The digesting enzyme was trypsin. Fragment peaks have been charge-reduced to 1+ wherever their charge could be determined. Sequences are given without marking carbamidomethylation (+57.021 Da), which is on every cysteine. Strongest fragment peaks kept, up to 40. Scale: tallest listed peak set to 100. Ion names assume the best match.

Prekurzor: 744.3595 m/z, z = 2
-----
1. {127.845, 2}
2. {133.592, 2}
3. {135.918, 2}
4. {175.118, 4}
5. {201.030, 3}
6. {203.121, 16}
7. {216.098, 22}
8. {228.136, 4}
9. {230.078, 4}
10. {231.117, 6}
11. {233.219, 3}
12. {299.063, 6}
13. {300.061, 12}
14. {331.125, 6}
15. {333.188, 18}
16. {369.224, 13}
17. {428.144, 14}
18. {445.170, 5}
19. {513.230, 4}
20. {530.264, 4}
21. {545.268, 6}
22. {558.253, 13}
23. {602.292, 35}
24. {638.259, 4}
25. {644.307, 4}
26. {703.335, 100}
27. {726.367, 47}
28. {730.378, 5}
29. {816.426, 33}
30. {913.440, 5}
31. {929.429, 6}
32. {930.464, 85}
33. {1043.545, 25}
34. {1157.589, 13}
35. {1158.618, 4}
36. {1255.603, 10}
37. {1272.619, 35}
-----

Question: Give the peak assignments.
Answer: y1 = 175.118, y3 = 333.188, y5 = 545.268, y6 = 602.292, y7 = 703.335, y8 = 816.426, y9 = 930.464, y10 = 1043.545, y11 = 1157.589, y12 = 1272.619, b2 = 216.098, b3 = 331.125, b4 = 445.170, b5 = 558.253, y9-NH3 = 913.440, y12-NH3 = 1255.603, b4-NH3 = 428.144, internal-NL = 228.136, internal-DN = 230.078

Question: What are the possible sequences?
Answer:
- SQDNLNITGPDASR | secure, 99%

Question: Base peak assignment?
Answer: The peak at m/z 703.335 is the ion y7, which here means the last 7 residues (TGPDASR), charge 1+.

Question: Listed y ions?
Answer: y1, y3, y5, y6, y7, y8, y9, y10, y11 and y12.

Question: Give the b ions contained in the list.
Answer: b2, b3, b4 and b5.

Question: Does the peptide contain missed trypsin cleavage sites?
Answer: None present.